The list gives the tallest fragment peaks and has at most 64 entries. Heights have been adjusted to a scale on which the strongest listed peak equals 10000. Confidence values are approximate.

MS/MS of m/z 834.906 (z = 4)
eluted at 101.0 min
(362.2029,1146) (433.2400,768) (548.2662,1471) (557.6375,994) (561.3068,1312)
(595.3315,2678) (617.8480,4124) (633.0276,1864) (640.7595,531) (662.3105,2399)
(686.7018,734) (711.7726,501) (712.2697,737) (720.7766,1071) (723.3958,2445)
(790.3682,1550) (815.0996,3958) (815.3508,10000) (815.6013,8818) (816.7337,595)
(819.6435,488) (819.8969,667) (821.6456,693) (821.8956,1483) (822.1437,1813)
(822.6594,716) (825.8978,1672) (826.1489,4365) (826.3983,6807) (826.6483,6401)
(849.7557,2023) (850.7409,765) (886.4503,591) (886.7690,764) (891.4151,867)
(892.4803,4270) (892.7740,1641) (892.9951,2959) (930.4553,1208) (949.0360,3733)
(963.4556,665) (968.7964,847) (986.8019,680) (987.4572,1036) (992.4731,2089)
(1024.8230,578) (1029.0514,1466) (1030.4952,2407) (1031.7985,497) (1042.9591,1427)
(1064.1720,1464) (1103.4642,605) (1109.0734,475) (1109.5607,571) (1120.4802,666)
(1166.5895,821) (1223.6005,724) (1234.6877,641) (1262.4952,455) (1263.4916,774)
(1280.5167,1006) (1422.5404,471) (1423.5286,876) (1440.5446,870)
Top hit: VVNSSRLEHVLPNPQLLC(cam)C(cam)DNTQNDANTK
Est. probability: 0.99
Calculated monoisotopic mass: 3335.5987 Da
Intensity explained: 44%
Bond coverage: 17 of 28
From protein: SH3-containing GRB2-like protein 3-interacting protein 1 (Sgip1, Q8VD37)
Protein positions: 593-621
Measured neutral mass: 3335.595 Da
Order not shown by the fragments: V1-V10, P12-N13, P14-Q15
Fragment assignments: 362.2029 y3+, 433.2400 y4+, 548.2662 y5+, 557.6375 b15+++, 561.3068 b10++, 595.3315 b16+++, 617.8480 b11++, 633.0276 b17+++, 640.7595 y11++, 662.3105 y6+, 711.7726 y12-H2O++, 712.2697 y12-NH3++, 720.7766 y12++, 723.3958 b13++, 790.3682 y7+, 849.7557 b22+++, 891.4151 y8+, 930.4553 b24+++, 949.0360 b17++, 968.7964 b25+++, 987.4572 y9-H2O+, 992.4731 b26+++, 1029.0514 b18++, 1030.4952 b27+++, 1042.9591 y18-H2O++, 1064.1720 b28+++, 1103.4642 y10-NH3+, 1109.0734 b19++, 1120.4802 y10+, 1166.5895 b20++, 1223.6005 b21++, 1234.6877 b11+, 1262.4952 y11-H2O+, 1263.4916 y11-NH3+, 1280.5167 y11+, 1422.5404 y12-H2O+, 1423.5286 y12-NH3+, 1440.5446 y12+

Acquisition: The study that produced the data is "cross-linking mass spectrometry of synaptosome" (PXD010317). Material from Mus musculus was analysed. Experimental condition: run type: fraction series; strain: C57BL/6; material: hippocampus; extract: synaptosome fraction; treatment: DSSO cross-linking; fraction: SCX fraction 17. The digestion used trypsin. Fragmentation was carried out by CID, with LTQ Orbitrap Elite as the instrument.